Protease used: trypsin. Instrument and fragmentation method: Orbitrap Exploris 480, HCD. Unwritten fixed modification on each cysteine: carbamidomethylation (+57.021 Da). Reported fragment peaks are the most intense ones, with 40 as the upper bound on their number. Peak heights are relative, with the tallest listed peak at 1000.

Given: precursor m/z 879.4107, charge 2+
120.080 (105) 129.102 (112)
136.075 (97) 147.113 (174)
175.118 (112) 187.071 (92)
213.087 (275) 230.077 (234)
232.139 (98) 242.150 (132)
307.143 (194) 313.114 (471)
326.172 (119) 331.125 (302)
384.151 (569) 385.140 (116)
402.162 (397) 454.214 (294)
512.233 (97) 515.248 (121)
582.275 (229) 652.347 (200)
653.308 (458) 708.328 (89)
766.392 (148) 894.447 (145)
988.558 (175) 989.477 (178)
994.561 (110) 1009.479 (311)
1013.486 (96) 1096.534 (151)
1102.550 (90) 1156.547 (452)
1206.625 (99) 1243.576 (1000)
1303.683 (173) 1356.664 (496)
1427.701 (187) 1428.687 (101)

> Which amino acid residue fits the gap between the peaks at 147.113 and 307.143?
The gap equals 160.030 and corresponds to cysteine (C) with carbamidomethylation, which has a residue mass of 160.031.

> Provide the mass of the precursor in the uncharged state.
1756.807 Da. Working: subtract the proton mass 1.00728 from the m/z, then multiply by 2.

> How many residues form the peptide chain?
The peptide has 15 residues.

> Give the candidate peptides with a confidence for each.
DNTALSFDQIAQFCK
Confidence in the match: 0.99
Other contenders: none in contention

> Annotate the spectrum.
147.113 y1 +K | 307.143 y2 +C | 454.214 y3 +F | 582.275 y4 +Q | 653.308 y5 +A | 766.392 y6 +I | 894.447 y7 +Q | 1009.479 y8 +D | 1156.547 y9 +F | 1243.576 y10 +S | 1356.664 y11 +L | 1427.701 y12 +A | 230.077 b2 +DN | 331.125 b3 +T | 402.162 b4 +A | 515.248 b5 +L | 129.102 y1-H2O | 313.114 b3-H2O | 384.151 b4-H2O | 385.140 b4-NH3 | 242.150 internal QI | 120.080 imm(F)

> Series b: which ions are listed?
b2, b3, b4 and b5.

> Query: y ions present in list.
y1, y2, y3, y4, y5, y6, y7, y8, y9, y10, y11 and y12.

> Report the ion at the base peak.
The peak at m/z 1243.576 is y10: the last 10 residues (SFDQIAQFCK), charge 1+.